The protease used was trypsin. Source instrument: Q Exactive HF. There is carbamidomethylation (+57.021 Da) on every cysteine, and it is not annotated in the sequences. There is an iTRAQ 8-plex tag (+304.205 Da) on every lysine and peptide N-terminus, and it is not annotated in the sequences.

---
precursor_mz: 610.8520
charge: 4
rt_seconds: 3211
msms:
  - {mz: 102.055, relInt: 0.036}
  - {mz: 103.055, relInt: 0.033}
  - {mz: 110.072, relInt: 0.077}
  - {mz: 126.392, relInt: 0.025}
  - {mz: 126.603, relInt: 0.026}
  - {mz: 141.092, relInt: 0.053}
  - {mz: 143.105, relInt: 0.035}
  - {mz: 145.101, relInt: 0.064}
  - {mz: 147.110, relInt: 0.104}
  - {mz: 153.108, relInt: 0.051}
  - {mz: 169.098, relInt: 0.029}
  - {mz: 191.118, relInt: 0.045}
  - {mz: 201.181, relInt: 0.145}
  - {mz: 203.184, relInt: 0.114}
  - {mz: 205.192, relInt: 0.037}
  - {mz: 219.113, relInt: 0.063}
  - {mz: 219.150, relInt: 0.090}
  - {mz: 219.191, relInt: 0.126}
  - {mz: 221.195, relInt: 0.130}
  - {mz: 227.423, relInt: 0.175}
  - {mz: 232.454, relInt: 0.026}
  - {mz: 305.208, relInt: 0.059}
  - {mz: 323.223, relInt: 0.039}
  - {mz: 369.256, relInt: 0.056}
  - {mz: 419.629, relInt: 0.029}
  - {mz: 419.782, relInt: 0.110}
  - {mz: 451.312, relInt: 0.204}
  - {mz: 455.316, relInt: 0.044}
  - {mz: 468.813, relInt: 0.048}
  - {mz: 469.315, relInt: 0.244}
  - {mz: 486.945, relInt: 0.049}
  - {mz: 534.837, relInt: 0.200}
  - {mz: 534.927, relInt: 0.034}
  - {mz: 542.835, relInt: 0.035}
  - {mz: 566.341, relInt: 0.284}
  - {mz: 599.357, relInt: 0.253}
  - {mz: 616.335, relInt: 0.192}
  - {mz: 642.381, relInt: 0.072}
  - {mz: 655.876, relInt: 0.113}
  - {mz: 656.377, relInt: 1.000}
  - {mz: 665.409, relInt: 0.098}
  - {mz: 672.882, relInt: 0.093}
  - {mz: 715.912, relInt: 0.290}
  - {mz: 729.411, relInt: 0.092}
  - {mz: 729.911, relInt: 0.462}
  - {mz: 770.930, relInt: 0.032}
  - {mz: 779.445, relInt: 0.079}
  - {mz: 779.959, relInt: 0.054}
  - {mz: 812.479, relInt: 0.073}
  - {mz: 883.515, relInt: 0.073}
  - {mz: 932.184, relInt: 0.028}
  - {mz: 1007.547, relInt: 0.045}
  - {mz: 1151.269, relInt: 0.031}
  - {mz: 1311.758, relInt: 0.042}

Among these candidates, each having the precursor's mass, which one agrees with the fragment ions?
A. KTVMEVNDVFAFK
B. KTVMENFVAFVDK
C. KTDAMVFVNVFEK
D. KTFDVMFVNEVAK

B - KTVMENFVAFVDK.

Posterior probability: 0.99
What each peak is: 102.055 (Imm-E), 191.118 (internal-AF-CO), 219.113 (internal-AF), 305.208 (whole tag), 369.256 (b1²⁺), 419.782 (b2²⁺), 451.312 (y1), 469.315 (b3²⁺), 534.837 (b4²⁺), 566.341 (y2), 599.357 (b5²⁺), 656.377 (b6²⁺), 665.409 (y3), 729.911 (b7²⁺), 770.930 (b8-NH3²⁺), 779.445 (b8²⁺), 812.479 (y4), 883.515 (y5), 1311.758 (b6)